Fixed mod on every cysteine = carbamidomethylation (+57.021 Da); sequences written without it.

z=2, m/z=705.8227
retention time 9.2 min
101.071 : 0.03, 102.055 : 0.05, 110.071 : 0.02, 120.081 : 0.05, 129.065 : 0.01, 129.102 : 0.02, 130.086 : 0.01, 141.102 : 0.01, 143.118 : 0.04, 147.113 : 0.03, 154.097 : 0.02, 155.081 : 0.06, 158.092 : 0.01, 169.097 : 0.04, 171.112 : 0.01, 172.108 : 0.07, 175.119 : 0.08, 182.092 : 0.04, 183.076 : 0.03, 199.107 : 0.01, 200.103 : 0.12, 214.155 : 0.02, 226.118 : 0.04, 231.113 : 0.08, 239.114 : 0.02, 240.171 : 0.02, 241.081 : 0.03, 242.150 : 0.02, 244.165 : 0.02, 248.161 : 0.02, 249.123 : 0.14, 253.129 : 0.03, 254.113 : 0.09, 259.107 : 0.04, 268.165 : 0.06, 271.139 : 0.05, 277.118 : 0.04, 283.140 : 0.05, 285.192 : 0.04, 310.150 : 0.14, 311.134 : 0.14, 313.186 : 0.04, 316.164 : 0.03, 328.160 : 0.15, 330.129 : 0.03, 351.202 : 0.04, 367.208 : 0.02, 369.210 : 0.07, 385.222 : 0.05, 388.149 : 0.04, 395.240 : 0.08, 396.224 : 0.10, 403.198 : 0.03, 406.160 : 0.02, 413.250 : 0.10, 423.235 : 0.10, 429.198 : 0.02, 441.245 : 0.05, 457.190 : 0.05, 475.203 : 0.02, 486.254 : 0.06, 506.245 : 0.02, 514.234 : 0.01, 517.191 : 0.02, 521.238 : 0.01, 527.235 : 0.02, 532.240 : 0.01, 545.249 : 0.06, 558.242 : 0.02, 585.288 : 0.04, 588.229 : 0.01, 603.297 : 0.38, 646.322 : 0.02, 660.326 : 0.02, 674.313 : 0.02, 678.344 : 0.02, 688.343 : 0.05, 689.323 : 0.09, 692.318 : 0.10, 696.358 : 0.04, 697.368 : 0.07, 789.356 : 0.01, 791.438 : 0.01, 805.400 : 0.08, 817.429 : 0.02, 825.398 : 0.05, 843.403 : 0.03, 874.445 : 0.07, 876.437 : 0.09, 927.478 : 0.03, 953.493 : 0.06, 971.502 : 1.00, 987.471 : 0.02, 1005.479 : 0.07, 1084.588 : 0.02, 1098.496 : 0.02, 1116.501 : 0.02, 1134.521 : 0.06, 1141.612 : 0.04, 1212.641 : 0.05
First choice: EFEEALFCHTK
Reliability: near certain, 99%
Theoretical neutral mass: 1409.6286 Da
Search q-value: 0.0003
Measured neutral mass: 1409.631 Da
Residues the ladder does not order: E1-F2
Identified fragments: 102.055 [a1]; 110.071 [Imm-H]; 120.081 [Imm-F]; 129.102 [y1-H2O]; 130.086 [y1-NH3]; 147.113 [y1]; 248.161 [y2]; 249.123 [a2]; 259.107 [b2-H2O]; 277.118 [b2]; 367.208 [y3-H2O]; 385.222 [y3]; 388.149 [b3-H2O]; 406.160 [b3]; 517.191 [b4-H2O]; 527.235 [y4-H2O]; 545.249 [y4]; 588.229 [b5-H2O]; 674.313 [y5-H2O]; 692.318 [y5]; 805.400 [y6]; 876.437 [y7]; 987.471 [y8-H2O]; 1005.479 [y8]; 1134.521 [y9]
Looks chimeric with: QAAGIPGITPTEEK (2+, m/z 706.37): 200.103 [b2]; 271.139 [b3]; 328.160 [b4]; 441.245 [b5]; 506.245 [y4]; 603.297 [y5]; 817.429 [y7]; 874.445 [y8]; 971.502 [y9]; 1084.588 [y10]; 1141.612 [y11]; 1212.641 [y12]

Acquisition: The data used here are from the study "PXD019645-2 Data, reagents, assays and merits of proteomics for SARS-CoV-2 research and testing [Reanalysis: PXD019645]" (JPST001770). For digestion, trypsin was used. Source instrument: Orbitrap Fusion Lumos.